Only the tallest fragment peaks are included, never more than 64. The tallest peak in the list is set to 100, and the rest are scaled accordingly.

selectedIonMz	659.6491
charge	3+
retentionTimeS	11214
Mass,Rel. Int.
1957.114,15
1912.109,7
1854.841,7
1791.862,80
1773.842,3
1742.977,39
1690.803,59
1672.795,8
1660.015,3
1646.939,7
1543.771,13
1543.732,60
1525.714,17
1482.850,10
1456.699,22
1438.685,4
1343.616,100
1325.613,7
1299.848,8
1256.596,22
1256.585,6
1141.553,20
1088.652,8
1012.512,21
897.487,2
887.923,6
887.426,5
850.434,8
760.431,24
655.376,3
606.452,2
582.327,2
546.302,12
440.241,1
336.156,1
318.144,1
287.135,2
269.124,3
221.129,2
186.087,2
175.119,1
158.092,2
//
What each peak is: a2 158.092, y1 175.119, b2 186.087, b3-H2O 269.124, b3 287.135, internal TFS-H2O 318.144, internal TFS 336.156, y8-H2O++ 440.241, y5 546.302, y7 760.431, y16-H2O++ 887.426, y16-H2O++ isotope 887.923, y8 897.487, y9 1012.512, y10 1141.553, y11 1256.585, y12-H2O 1325.613, y12 1343.616, y13-H2O 1438.685, y13 1456.699, y14-H2O 1525.714, y14 1543.732, y15-H2O 1672.795, y15 1690.803, y16-H2O 1773.842, y16 1791.862
Interpretation: NATFSISDEDHTLGNSLR (99%)
Modifications: none; Calculated monoisotopic mass: 1975.9235 Da; Matched intensity: 75%; Bond coverage: 12 of 17; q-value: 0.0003; Organism: Physcomitrium patens; Precursor neutral mass: 1975.925 Da

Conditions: Source organism: Physcomitrium patens. For digestion, trypsin was used. Measured on LTQ Orbitrap Velos.